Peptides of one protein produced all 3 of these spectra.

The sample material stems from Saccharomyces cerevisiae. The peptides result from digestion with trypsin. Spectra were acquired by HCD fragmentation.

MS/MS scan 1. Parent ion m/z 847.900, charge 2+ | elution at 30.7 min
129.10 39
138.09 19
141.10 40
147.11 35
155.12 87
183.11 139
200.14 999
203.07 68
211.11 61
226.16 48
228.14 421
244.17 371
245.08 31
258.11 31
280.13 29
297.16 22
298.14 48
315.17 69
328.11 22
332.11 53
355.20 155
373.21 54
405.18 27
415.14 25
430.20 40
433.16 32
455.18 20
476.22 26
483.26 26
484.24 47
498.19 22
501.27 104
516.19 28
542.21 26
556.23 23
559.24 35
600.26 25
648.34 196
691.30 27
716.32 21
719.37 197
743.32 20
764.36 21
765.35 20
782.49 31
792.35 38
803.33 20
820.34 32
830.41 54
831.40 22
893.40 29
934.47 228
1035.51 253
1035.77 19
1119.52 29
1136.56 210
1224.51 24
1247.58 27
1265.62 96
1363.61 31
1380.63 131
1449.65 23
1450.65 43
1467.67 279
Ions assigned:
  147.11 y1 +K
  244.17 y2 +P
  373.21 y3 +E
  501.27 y4 +Q
  648.34 y5 +F
  719.37 y6 +A
  934.47 y8 +SQ
  1035.51 y9 +T
  1136.56 y10 +T
  1265.62 y11 +E
  1380.63 y12 +D
  1467.67 y13 +S
  228.14 b2 +NL
  315.17 b3 +S
  430.20 b4 +D
  559.24 b5 +E
  129.10 y1-H2O
  226.16 y2-H2O
  355.20 y3-H2O
  483.26 y4-H2O
  484.24 y4-NH3
  830.41 y7-NH3
  1247.58 y11-H2O
  1363.61 y12-NH3
  1449.65 y13-H2O
  1450.65 y13-NH3
  211.11 b2-NH3
  297.16 b3-H2O
  298.14 b3-NH3
  542.21 b5-NH3
  743.32 b7-H2O
  200.14 a2
  203.07 internal SD
  245.08 internal DE
  258.11 internal QE
  332.11 internal SDE
  405.18 internal FQE
  433.16 internal SDET
Rank 1: NLSDETTSQAFQEPK
Est. probability: 99%
Next best: -

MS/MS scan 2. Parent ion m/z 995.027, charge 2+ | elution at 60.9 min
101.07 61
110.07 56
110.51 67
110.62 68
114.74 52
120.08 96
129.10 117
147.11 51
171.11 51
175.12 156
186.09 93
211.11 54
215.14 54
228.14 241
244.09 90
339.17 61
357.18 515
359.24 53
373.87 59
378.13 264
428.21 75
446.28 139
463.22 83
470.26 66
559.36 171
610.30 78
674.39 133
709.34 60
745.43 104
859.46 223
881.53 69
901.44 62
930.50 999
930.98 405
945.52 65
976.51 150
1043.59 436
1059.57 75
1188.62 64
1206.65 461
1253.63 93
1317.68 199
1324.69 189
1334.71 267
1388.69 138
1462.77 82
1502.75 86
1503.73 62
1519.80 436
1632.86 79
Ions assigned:
  175.12 y1 +R
  359.24 y3 +AL
  446.28 y4 +S
  559.36 y5 +L
  674.39 y6 +D
  745.43 y7 +A
  859.46 y8 +N
  930.50 y9 +A
  1043.59 y10 +I
  1206.65 y11 +Y
  1334.71 y12 +Q
  1462.77 y13 +Q
  1519.80 y14 +G
  1632.86 y15 +L
  228.14 b2 +LN
  357.18 b3 +E
  470.26 b4 +L
  1059.57 b9
  1188.62 y11-H2O
  1317.68 y12-NH3
  1502.75 y14-NH3
  211.11 b2-NH3
  339.17 b3-H2O
  171.11 internal LG
  186.09 internal GQ
  244.09 internal NE
  101.07 immonium Q
Rank 1: LNELGQQYIANADLSALR
Est. probability: 99%
Next best: -

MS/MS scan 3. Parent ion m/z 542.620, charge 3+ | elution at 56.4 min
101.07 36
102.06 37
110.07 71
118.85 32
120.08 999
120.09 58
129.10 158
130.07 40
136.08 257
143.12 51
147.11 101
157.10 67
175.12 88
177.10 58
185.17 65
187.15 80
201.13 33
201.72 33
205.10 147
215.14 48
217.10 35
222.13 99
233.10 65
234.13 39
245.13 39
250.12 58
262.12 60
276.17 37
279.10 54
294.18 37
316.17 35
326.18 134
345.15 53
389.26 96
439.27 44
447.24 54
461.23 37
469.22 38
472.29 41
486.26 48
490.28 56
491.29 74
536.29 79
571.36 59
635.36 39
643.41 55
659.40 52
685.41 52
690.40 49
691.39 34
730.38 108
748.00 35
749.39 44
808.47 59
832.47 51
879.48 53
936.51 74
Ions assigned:
  175.12 y1 +R
  276.17 y2 +T
  389.26 y3 +L
  536.29 y4 +M[Oxidation]
  635.36 y5 +V
  749.39 y6 +N
  486.26 b4
  730.38 b6 +PF
  571.36 y5-CH4SO
  102.06 immonium E
  120.08 immonium F
Rank 1: KIDEPFFNVM[Oxidation]LTR
Est. probability: 99%
Next best: -
Probably co-isolated: FGGYVINWK, 2+, precursor 542.29. Ions: y1 147.11, b3 262.12, y3 447.24, y7 879.48, y8 936.51

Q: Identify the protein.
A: RNA-binding protein RMD9, mitochondrial (RMD9, P53140).

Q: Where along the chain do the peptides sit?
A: NLSDETTSQAFQEPK (239-253), KIDEPFFNVMLTR (441-453), LNELGQQYIANADLSALR (511-528).

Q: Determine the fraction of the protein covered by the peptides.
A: 46 of 646 residues; coverage 7%.